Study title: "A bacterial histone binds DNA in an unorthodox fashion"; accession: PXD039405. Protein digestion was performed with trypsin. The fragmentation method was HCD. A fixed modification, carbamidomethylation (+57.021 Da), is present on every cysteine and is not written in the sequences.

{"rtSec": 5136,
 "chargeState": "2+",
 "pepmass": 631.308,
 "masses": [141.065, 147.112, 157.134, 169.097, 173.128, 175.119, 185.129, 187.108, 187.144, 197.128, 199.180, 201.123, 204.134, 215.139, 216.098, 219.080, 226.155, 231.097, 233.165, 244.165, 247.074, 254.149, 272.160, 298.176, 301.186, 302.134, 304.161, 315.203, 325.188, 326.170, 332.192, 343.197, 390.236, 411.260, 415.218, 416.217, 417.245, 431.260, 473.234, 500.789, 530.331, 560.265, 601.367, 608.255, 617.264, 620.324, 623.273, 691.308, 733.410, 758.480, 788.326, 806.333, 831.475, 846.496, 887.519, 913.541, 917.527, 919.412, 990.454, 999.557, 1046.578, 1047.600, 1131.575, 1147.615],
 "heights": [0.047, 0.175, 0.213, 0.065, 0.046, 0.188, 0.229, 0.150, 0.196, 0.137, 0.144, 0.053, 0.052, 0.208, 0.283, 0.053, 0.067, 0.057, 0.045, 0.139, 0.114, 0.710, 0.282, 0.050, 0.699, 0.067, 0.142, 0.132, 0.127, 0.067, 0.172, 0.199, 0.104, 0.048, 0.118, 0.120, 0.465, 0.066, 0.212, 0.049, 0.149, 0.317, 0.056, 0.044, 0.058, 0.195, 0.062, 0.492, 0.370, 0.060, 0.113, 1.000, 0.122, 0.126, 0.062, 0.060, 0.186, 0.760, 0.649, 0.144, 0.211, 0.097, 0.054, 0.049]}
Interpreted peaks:
147.112  y1+ +K
244.165  y2+ +P
301.186  y3+ +G
416.217  y4+ +D
473.234  y5+ +G
560.265  y6+ +S
691.308  y7+ +M
806.333  y8+ +D
919.412  y9+ +L
990.454  y10+ +A
272.160  b3+ +GTL
343.197  b4+ +A
226.155  y2-H2O+
788.326  y8-H2O+
141.065  b2-H2O+
254.149  b3-H2O+
325.188  b4-H2O+
315.203  a4+
157.134  internal-LA-CO
185.129  internal-LA
187.144  internal-TL-CO
197.128  internal-TL-H2O
215.139  internal-TL
219.080  internal-MS
Best match: GTLALDMSGDGPK
P(correct): 99%
Modified residues: none
Molecular formula: C52H88N14O20S
Calculated monoisotopic mass: 1260.6020 Da
Explained intensity: 61%
Backbone bonds with an ion: 10 of 12
From protein: Uncharacterized protein (B9G79_09625, A0A1Z3NDF4)
Position in protein: 28-40
Species: Bdellovibrio bacteriovorus
Residues whose order the peaks leave open: G1-L3
Likely interfering peptide: MDEETLIVGQK/2 at m/z 631.82, with b2+ 247.074, y3+ 332.192, y4+ 431.260, y7+ 758.480, y8+ 887.519